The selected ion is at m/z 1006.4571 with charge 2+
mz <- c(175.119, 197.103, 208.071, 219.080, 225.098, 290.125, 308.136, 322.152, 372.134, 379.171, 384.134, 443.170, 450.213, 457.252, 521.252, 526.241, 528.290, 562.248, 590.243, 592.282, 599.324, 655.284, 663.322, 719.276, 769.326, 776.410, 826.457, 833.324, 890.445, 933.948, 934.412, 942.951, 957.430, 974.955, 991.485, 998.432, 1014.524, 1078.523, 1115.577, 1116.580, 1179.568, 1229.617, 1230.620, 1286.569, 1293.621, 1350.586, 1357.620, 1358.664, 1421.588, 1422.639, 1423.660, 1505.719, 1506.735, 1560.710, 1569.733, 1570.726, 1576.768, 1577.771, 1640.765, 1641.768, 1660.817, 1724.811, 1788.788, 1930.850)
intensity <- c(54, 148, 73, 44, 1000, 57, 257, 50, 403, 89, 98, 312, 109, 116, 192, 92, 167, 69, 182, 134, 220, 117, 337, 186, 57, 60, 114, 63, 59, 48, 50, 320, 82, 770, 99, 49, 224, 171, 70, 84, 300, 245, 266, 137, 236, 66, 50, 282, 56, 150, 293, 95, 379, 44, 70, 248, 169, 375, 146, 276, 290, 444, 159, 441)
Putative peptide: SHM[Oxidation]AFENTSTNIAAAQM[Oxidation]R
ID confidence: almost certain, 99%
Monoisotopic mass: 2010.8888 Da
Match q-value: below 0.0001
Source protein: UTP--glucose-1-phosphate uridylyltransferase (SMACR_04810, A0A8S8ZWD4)
Location: 33-50
Organism: Sordaria macrospora
Measured neutral mass: 2010.900 Da
Explained peaks: y(1)+ = 175.119, a(2)+ = 197.103, b(2)+ = 225.098, b(3)-CH4SO+ = 308.136, y(2)+ = 322.152, b(3)+ = 372.134, b(4)-CH4SO+ = 379.171, b(4)+ = 443.170, y(3)+ = 450.213, y(4)-CH4SO+ = 457.252, y(4)+ = 521.252, b(5)-CH4SO+ = 526.241, y(5)-CH4SO+ = 528.290, b(5)+ = 590.243, y(5)+ = 592.282, y(6)-CH4SO+ = 599.324, b(6)-CH4SO+ = 655.284, y(6)+ = 663.322, b(6)+ = 719.276, b(7)-CH4SO+ = 769.326, y(7)+ = 776.410, y(8)-CH4SO+ = 826.457, b(7)+ = 833.324, y(8)+ = 890.445, y(9)+ = 991.485, y(10)-CH4SO+ = 1014.524, y(10)+ = 1078.523, y(11)-CH4SO+ = 1115.577, y(11)-CH4SO+ isotope = 1116.580, y(11)+ = 1179.568, y(12)-CH4SO+ = 1229.617, y(12)-CH4SO+ isotope = 1230.620, y(12)+ = 1293.621, y(13)-CH4SO+ = 1358.664, y(13)+ = 1422.639, y(14)+ = 1569.733, y(15)-CH4SO+ = 1576.768, y(15)+ = 1640.765, y(15)+ isotope = 1641.768

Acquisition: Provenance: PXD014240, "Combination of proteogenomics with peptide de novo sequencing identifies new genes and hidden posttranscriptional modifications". Sample source (organism): Sordaria macrospora. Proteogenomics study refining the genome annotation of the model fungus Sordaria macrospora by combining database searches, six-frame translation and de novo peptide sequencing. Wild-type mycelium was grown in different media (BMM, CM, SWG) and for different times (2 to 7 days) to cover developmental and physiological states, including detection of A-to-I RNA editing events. Recorded for this sample: strain: R19027 (wild type); genotype: wild type; genome: PRJNA391581; material: mycelium; time: 7 days; medium: BMM liquid medium; method: trypsin digestion, pH 8. The digestion used trypsin.